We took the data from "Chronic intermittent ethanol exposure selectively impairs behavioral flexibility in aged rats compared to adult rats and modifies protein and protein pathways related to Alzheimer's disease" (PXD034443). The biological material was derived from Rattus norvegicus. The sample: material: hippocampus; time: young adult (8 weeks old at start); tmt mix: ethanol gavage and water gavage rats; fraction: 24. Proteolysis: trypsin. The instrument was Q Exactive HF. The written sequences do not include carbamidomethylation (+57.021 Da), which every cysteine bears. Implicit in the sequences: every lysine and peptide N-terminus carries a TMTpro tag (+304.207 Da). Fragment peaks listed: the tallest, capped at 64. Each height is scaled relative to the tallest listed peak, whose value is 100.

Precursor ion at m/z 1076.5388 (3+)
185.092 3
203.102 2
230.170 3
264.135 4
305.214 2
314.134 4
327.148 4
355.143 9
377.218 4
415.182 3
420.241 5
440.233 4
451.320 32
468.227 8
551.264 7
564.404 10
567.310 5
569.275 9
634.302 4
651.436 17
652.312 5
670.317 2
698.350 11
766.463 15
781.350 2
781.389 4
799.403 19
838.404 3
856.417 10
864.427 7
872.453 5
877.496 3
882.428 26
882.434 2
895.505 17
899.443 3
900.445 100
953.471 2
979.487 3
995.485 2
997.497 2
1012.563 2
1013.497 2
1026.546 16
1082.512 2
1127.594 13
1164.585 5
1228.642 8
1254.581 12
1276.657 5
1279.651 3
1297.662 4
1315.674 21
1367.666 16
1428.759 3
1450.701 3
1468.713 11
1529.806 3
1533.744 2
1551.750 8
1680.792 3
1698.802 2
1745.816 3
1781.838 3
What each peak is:
451.320 → y1 +K
564.404 → y2 +L
651.436 → y3 +S
766.463 → y4 +N(deam)
895.505 → y5 +E
1026.546 → y6 +M
1127.594 → y7 +T
1228.642 → y8 +T
1315.674 → y9 +S
1428.759 → y10 +I
1529.806 → y11 +T
1164.585 → y18^2+
420.241 → b1 +D
567.310 → b2 +F
698.350 → b3 +M
799.403 → b4 +T
900.445 → b5 +T
997.497 → b6 +P
1254.581 → b8 +PC
1367.666 → b9 +I
1468.713 → b10 +T
1698.802 → b12 +TE
877.496 → y5-H2O
1297.662 → y9-H2O
781.389 → b4-H2O
882.434 → b5-H2O
979.487 → b6-H2O
1450.701 → b10-H2O
1551.750 → b11-H2O
1680.792 → b12-H2O
1781.838 → b13-H2O
872.453 → a5
185.092 → int TT-H2O
203.102 → int TT
355.143 → int PPC
468.227 → int PPCI
569.275 → int PPCIT
305.214 → whole tag
Proposed sequence: DFMTTPPCITTETISTTMEN(deam)SLK - very high
Calculated monoisotopic mass: 3226.5945 Da
Matched intensity: 78%
Cleavages seen: 20 of 22
Species: Rattus norvegicus
Observed mass: 3226.595 Da
Residues the ladder does not order: P7-C8, T11-E12